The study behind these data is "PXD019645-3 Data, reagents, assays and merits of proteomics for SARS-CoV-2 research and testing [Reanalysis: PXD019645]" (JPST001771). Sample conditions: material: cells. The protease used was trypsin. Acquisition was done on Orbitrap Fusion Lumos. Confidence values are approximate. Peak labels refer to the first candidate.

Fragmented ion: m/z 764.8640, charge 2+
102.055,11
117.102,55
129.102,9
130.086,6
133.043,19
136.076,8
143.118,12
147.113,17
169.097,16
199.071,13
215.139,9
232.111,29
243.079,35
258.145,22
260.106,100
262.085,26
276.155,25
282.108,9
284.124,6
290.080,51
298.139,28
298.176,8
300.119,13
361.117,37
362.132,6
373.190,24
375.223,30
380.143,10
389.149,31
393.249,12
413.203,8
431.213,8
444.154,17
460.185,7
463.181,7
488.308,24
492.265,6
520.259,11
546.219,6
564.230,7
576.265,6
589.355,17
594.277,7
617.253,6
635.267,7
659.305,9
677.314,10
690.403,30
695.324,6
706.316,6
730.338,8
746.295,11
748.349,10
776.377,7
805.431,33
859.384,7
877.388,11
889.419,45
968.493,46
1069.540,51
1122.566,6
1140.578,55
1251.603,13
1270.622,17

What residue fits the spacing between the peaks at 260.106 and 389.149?
The separation is 129.043, consistent with glutamate (E) at residue mass 129.043.

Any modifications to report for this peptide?
Yes: carbamidomethylation on C2.

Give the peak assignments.
102.055,imm. E
129.102,y1-H2O
130.086,y1-NH3
133.043,imm. C(cam)
136.076,imm. Y
147.113,y1
215.139,internal TL
232.111,a2
258.145,y2-H2O
260.106,b2
262.085,internal C[Carbamidomethyl]E-CO
276.155,y2
290.080,internal C[Carbamidomethyl]E
361.117,internal C[Carbamidomethyl]EA
362.132,internal TYD-H2O
375.223,y3
380.143,internal TYD
389.149,b3
431.213,internal DTTL
460.185,b4
488.308,y4
589.355,y5
690.403,y6
805.431,y7
968.493,y8
1069.540,y9
1122.566,y10-H2O
1140.578,y10
1251.603,y11-H2O

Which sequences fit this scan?
- VC[Carbamidomethyl]EATYDTTLVEK, probability 99%

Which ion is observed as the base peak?
The peak at m/z 260.106 is b2: the first 2 residues (VC), charge 1+.

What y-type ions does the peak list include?
y1, y2, y3, y4, y5, y6, y7, y8, y9 and y10.

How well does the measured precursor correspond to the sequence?
+0.5 ppm, based on a calculated m/z of 764.8636.